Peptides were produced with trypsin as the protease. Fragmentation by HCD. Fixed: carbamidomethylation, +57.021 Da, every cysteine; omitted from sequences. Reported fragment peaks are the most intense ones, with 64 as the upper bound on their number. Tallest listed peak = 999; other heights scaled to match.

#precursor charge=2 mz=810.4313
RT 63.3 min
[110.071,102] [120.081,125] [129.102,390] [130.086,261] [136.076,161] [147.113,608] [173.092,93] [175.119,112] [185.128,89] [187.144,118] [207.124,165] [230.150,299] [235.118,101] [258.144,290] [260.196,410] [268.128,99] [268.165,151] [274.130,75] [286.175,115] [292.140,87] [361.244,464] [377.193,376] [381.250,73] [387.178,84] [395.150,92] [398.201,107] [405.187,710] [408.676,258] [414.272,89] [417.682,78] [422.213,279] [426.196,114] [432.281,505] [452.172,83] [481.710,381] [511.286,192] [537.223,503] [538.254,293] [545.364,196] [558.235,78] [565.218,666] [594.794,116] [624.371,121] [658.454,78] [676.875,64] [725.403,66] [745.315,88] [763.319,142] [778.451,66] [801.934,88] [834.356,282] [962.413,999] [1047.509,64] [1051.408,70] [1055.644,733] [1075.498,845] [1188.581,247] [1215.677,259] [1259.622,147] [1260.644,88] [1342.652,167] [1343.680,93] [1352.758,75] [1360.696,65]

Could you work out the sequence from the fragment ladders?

The neutral mass is 1618.848 Da for the 2+ precursor at m/z 810.4313.

The y-ion series, read from the C-terminus, with a start of 19.018 (water plus a proton):
y1 147.113: +128.095 = K
y2 260.196: +113.083 = L/I
y3 361.244: +101.048 = T
y4 432.281: +71.037 = A
y5 545.364: +113.083 = L/I
y6 658.454: +113.090 = L/I
y? 1055.644: +397.190 = residues not identified by this step
y? 1215.677: +160.033 = C(+57.02)
Spacing between the final y ion and MH+: 404.18 = residues not identified by this step

b-ion ladder, read starting at the N-terminus, from a single proton (1.007):
b? 268.128: +267.121 = residues not identified by this step
b? 405.187: +137.059 = H
b? 565.218: +160.031 = C(+57.02)
b? 763.319: +198.101 = a gap that may be P + T (this step gives no order)
b? 834.356: +71.037 = A
b? 962.413: +128.057 = Q
b? 1075.498: +113.085 = L/I
b? 1188.581: +113.083 = L/I
b? 1259.622: +71.041 = A
The whole peptide (MH+ - H2O) lies 342.22 above the last b ion, matching residues not identified by this step

So far the sequence reads {267.121}HC{198.101}AQLLATLK, with masses in place of the unread parts. Mass does not tell L from I, so L stands for either.

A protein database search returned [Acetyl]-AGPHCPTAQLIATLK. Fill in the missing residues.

[Acetyl]-AGP weighs 267.122, for the gap of 267.121.
PT weighs 198.100, for the gap of 198.101.
Whole peptide: calculated 1618.850 Da, measured 1618.848.

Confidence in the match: 0.99
Explained peaks: 962.413 is b9+, 1075.498 is b10+, 1055.644 is y10+, 405.187 is b4+, 565.218 is b5+, 147.113 is y1+, 432.281 is y4+, 537.223 is a5+, 361.244 is y3+, 260.196 is y2+, 129.102 is y1-H2O+, 481.710 is b9++, 377.193 is a4+, 538.254 is b10++, 834.356 is b8+, 130.086 is y1-NH3+, 1215.677 is y11+, 408.676 is b8-H2O++, 1188.581 is b11+, 545.364 is y5+, 511.286 is int PTAQL, 1342.652 is b13-H2O+, 207.124 is int PH-CO, 268.165 is int IAT-H2O, 1259.622 is b12+, 763.319 is b7+, 624.371 is int PTAQLI, 594.794 is b11++, 286.175 is int IAT, 398.201 is int PTAQ, 110.071 is immonium H, 235.118 is int PH, 268.128 is b3+, 173.092 is int TA, 395.150 is int PHC, 414.272 is y4-H2O+, 185.128 is int IA, 745.315 is b7-H2O+, 292.140 is int GPH, 387.178 is b4-H2O+, 452.172 is int GPHC, 417.682 is b8++, 658.454 is y6+, 725.403 is y13++, 1047.509 is a10+, 676.875 is y12++